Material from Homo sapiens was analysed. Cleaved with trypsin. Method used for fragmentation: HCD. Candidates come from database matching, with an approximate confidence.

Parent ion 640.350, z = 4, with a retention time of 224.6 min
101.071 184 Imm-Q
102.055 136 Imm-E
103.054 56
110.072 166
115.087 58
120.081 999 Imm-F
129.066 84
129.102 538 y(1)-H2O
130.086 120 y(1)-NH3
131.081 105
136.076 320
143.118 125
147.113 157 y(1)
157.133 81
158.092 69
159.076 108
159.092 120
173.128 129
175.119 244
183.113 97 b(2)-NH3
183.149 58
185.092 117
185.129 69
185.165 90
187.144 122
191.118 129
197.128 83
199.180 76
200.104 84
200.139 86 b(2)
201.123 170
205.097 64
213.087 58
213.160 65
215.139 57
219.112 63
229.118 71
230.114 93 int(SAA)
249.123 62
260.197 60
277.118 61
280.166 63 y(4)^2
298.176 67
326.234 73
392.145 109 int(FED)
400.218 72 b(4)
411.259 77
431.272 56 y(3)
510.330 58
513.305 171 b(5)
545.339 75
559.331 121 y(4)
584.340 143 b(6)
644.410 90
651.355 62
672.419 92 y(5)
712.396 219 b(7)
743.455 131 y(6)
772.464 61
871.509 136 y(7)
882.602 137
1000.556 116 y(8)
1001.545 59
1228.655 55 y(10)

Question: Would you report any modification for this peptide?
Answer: Negative.

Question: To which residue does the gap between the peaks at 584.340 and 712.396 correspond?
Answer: Peak-to-peak difference 128.056; matches glutamine (Q), residue mass 128.059.

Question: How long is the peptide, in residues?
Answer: The peptide has 23 residues.

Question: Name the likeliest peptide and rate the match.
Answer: KAEALAQISAAFEDLEQALQQRK, 0.90

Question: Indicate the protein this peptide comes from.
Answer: Tripartite motif-containing protein 3 (TRIM3, O75382), residues 194 to 216.